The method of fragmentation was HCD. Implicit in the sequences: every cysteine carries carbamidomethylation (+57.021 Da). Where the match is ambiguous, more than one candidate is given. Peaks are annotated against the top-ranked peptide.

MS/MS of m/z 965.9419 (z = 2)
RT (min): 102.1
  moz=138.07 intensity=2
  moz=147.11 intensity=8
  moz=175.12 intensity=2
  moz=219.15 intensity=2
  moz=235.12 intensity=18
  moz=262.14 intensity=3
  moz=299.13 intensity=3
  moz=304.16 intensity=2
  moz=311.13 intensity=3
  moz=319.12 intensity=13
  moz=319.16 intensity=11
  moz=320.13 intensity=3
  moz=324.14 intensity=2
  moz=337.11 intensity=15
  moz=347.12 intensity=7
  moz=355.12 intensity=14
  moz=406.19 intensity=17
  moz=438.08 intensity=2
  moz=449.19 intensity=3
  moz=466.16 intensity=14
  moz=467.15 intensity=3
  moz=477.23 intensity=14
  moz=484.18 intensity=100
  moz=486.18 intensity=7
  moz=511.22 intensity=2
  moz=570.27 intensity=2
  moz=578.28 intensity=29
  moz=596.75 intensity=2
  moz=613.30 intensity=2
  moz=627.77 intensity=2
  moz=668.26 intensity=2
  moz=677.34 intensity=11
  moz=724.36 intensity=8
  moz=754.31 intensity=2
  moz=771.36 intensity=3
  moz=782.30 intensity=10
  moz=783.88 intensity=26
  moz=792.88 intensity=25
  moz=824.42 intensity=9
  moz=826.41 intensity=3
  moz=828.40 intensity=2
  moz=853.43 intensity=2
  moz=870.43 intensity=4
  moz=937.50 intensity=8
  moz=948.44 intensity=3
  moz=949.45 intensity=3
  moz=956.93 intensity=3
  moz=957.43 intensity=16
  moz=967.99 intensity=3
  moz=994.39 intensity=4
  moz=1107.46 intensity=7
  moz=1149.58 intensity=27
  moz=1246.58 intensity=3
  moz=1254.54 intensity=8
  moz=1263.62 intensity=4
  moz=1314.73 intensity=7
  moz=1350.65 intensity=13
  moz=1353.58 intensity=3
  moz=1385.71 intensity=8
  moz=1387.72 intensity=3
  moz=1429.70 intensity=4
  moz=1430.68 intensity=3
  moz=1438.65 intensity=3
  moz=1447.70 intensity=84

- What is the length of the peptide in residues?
  Number of residues: 17.

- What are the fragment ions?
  {"y(1)": 147.11, "internal-HP": 235.12, "y(2)": 262.14, "internal-PSN": 299.13, "a(2)": 319.12, "y(3)": 319.16, "internal-WH": 324.14, "b(2)": 347.12, "y(4)": 406.19, "b(3)-H2O": 466.16, "y(5)": 477.23, "b(3)": 484.18, "y(6)": 578.28, "b(10)²⁺": 627.77, "b(5)": 668.26, "y(7)": 677.34, "y(14)²⁺": 724.36, "b(6)": 782.30, "y(15)-H2O²⁺": 783.88, "y(15)²⁺": 792.88, "y(8)": 824.42, "y(9)": 937.50, "p-H2O²⁺": 956.93, "p-NH3²⁺": 957.43, "b(8)": 994.39, "b(9)": 1107.46, "y(11)": 1149.58, "y(12)-NH3": 1246.58, "b(10)": 1254.54, "y(12)": 1263.62, "y(13)": 1350.65, "y(14)-H2O": 1429.70, "y(14)-NH3": 1430.68, "y(14)": 1447.70}

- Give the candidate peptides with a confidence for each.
  CWHPSNPDLFVTASGDK
Confidence: confident

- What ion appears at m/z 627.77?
  m/z: 627.77 | Ion: b(10)²⁺ | Description: the first 10 residues (CWHPSNPDLF), charge 2+

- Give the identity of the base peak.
  The m/z 484.18 peak is b(3), meaning the first 3 residues (CWH), charge 1+.

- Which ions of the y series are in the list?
  y1, y2, y3, y4, y5, y6, y7, y8, y9, y11, y12, y13, y14 and y15.